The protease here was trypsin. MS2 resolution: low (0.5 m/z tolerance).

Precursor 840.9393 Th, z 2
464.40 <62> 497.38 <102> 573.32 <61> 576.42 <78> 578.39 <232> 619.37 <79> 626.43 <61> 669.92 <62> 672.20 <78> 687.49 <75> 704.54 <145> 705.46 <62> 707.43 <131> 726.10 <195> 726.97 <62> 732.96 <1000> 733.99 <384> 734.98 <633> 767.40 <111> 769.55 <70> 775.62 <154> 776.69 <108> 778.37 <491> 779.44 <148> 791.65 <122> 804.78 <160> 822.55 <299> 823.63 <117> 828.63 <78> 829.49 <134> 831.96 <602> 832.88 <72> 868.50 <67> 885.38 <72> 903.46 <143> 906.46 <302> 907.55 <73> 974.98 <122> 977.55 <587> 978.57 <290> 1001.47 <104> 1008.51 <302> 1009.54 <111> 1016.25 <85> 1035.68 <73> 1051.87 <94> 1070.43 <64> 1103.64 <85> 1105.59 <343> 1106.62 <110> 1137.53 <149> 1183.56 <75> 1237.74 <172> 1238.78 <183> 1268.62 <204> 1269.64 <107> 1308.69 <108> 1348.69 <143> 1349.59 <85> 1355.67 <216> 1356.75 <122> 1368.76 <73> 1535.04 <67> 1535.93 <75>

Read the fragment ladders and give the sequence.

For precursor m/z 840.9393 and charge 2+: neutral mass 1679.864 Da.

The y series goes from the C-terminus, and its starting value is water plus a proton (19.018):
y(n) 464.40: +445.38 = a gap (residues unknown)
y(n) 578.39: +113.99 = N
y(n) 707.43: +129.04 = E
y(n) 778.37: +70.94 = A
y(n) 906.46: +128.09 = K/Q
y(n) 977.55: +71.09 = A
y(n) 1105.59: +128.04 = K/Q
y(n) 1268.62: +163.03 = Y
y(n) 1355.67: +87.05 = S
Difference between MH+ and the last y ion: 325.20 = a gap (residues unknown)

We read the b series from the N-terminus, starting from a proton (1.007):
b(n) 576.42: +575.41 = a gap (residues unknown)
b(n) 704.54: +128.12 = K/Q
b(n) 903.46: +198.92 = a gap, perhaps A + K/Q
b(n) 1103.64: +200.18 = a gap, perhaps A + E, or C + P, or L/I + S, or T + V
b(n) 1348.69: +245.05 = a gap, perhaps M + N
(MH+ - H2O) less the final b ion: 314.17 = a gap, perhaps K/Q + W

b 1348.69 plus y 464.40 differs from the neutral mass plus two protons by 131.21 = M

Together the steps give [gap 325.20]SY(K/Q)A(K/Q)AENM[gap 314.17], with each open stretch written as its mass.

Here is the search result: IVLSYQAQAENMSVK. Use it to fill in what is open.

- IVL: calculated 325.237, observed 325.20
- SVK: calculated 314.195, observed 314.17
The whole peptide comes to 1679.855 Da, against 1679.864 measured.

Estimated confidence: 90%
Fragment annotation:
464.40: y4
578.39: y5
707.43: y6
778.37: y7
906.46: y8
977.55: y9
1105.59: y10
1268.62: y11
1355.67: y12
734.98: y13++
576.42: b5
704.54: b6
903.46: b8
1103.64: b10
1348.69: b12
687.49: b6-NH3
885.38: b8-H2O
775.62: b7 or y14-H2O++
831.96: precursor-H2O++
705.46: b6 13C
779.44: y7 13C
907.55: y8 13C
978.57: y9 13C
1106.62: y10 13C
1269.64: y11 13C
1349.59: b12 13C
1356.75: y12 13C